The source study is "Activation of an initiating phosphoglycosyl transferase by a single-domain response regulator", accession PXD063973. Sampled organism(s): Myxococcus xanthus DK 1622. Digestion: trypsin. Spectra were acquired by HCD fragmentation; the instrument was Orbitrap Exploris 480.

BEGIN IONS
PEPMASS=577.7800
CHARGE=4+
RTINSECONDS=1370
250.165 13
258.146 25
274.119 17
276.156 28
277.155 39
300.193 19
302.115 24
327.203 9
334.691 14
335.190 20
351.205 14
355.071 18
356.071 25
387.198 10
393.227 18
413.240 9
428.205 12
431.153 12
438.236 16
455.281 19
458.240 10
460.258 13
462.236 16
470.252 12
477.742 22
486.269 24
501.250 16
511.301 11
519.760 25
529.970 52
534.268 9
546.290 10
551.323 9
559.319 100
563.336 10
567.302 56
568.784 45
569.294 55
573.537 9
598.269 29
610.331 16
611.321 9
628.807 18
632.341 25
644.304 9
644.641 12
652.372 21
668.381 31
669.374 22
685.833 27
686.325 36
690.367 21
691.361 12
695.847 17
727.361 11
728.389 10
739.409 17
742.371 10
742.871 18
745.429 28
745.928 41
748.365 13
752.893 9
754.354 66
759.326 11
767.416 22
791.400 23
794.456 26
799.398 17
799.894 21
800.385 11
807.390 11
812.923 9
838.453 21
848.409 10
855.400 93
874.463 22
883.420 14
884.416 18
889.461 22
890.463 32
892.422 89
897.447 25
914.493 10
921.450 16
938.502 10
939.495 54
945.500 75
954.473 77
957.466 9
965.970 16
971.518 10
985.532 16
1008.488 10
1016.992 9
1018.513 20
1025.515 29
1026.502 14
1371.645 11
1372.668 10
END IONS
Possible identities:
* IYTFANNIN[+0.9840]THEGGSHLSGFK	55%
* IYTFAN[+0.9840]NINTHEGGSHLSGFK	30%
* IYTFANN[+0.9840]INTHEGGSHLSGFK	10%
Positional isomers that this scan does not fully resolve.
Ions assigned (first sequence): b(2) 277.155, y(3) 351.205, y(4) 438.236, y(10)-17(2+) 501.250, y(5) 551.323, precursor-17(4+) 573.537, y(12)(2+) 628.807, y(18)(3+) 644.304, y(18)(3+)+i 644.641, y(13)(2+) 686.325, y(14)(2+) 742.871, y(15)(2+) 799.894, y(16)-17(2+) 848.409, y(17)-18(2+) 883.420, y(9) 889.461, y(17)(2+) 892.422, y(18)-17(2+) 957.466, y(18)(2+) 965.970, y(10) 1018.513, y(13) 1371.645